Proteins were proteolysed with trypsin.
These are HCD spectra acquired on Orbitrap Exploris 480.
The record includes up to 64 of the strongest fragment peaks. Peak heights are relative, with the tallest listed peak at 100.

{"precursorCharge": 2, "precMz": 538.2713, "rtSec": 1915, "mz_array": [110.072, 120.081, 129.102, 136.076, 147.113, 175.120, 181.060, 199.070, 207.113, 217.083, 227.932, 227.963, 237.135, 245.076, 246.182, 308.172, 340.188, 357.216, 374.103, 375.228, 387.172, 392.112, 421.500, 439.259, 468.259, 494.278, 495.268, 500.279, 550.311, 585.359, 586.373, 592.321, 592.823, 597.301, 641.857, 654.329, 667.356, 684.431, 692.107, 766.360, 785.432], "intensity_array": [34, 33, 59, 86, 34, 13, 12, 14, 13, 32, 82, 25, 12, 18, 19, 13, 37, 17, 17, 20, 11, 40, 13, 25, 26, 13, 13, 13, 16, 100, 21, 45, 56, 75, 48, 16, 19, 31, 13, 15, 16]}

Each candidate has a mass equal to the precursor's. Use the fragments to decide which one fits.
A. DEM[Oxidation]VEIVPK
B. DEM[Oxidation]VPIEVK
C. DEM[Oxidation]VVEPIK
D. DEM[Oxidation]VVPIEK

DEM[Oxidation]VPIEVK (B).

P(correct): 0.99
Peak labels: y1-H2O+ (129.10) | y1+ (147.11) | a2+ (217.08) | b2+ (245.08) | y2+ (246.18) | internal PIE (340.19) | y3-H2O+ (357.22) | b3-H2O+ (374.10) | y3+ (375.23) | b3+ (392.11) | internal VPIE (439.26) | y5+ (585.36) | y6+ (684.43) | b7-CH4SO+ (766.36)